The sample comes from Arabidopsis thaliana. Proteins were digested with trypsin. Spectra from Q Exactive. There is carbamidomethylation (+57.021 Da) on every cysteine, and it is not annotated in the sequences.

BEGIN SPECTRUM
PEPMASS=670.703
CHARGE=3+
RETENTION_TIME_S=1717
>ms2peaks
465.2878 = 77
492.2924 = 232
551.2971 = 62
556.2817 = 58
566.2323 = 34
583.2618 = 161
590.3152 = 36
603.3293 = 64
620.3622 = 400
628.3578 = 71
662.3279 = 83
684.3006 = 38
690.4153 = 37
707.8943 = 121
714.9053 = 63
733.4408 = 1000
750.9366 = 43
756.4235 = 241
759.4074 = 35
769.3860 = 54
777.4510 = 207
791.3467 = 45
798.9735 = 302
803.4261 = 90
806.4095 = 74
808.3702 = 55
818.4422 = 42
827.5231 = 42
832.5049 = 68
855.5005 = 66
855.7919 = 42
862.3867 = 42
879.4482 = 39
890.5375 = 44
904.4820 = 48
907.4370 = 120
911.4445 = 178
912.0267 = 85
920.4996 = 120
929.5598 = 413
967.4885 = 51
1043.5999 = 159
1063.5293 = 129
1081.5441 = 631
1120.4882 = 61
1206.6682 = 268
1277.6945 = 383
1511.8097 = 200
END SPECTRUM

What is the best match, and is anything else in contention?
GINLTPHAYNPVIQGLFR 99%

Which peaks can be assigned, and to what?
* 465.2878 = y8^2
* 492.2924 = y4
* 583.2618 = int(PHAYN)
* 603.3293 = y5-NH3
* 620.3622 = y5
* 707.8943 = y12^2
* 733.4408 = y6
* 756.4235 = y13^2
* 832.5049 = y7
* 920.4996 = y16^2
* 929.5598 = y8
* 967.4885 = b9
* 1043.5999 = y9
* 1063.5293 = b10-H2O
* 1081.5441 = b10
* 1206.6682 = y10
* 1277.6945 = y11
* 1511.8097 = y13

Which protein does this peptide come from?
Pentatricopeptide repeat-containing protein At3g53700, chloroplastic (MEE40, Q9LFF1), residues 605 to 622.